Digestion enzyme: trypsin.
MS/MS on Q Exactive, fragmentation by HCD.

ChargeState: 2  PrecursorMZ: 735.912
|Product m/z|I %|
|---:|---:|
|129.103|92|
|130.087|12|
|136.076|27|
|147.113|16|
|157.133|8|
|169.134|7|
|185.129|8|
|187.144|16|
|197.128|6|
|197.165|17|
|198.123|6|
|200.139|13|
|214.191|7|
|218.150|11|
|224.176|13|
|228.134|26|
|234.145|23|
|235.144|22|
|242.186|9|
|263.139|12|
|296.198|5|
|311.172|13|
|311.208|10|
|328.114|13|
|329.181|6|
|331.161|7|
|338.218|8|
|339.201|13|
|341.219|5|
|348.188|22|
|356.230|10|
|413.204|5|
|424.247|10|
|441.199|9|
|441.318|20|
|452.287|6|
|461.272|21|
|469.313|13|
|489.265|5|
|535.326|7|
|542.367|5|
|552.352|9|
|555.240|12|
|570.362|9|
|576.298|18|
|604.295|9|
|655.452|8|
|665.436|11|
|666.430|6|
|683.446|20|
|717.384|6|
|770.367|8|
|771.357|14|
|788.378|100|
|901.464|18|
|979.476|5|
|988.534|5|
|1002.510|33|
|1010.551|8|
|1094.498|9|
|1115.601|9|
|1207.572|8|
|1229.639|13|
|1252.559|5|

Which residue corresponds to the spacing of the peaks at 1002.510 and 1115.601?
The residue matching the gap of 113.091 is leucine or isoleucine (L/I), residue mass 113.084.

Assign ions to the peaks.
147.113  y1 +K
234.145  y2 +S
348.188  y3 +N
461.272  y4 +L
576.298  y5 +D
788.378  y7 +PD
901.464  y8 +I
1002.510  y9 +T
1115.601  y10 +I
1229.639  y11 +N
242.186  b2 +KL
356.230  b3 +N
469.313  b4 +I
570.362  b5 +T
683.446  b6 +I
1010.551  b9 +PDD
129.103  y1-H2O
130.087  y1-NH3
331.161  y3-NH3
770.367  y7-H2O
771.357  y7-NH3
224.176  b2-H2O
338.218  b3-H2O
339.201  b3-NH3
452.287  b4-NH3
552.352  b5-H2O
665.436  b6-H2O
214.191  a2
441.318  a4
542.367  a5
655.452  a6
200.139  internal LN-CO
228.134  internal LN
311.172  internal NIT-H2O
328.114  internal PDD
329.181  internal NIT
341.219  internal LNI
441.199  internal IPDD
555.240  internal PDDLN

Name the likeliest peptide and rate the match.
KLNITIPDDLNSK
Chance of being right: 99%

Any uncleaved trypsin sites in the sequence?
1 found, after K1.

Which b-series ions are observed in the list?
b2, b3, b4, b5, b6 and b9.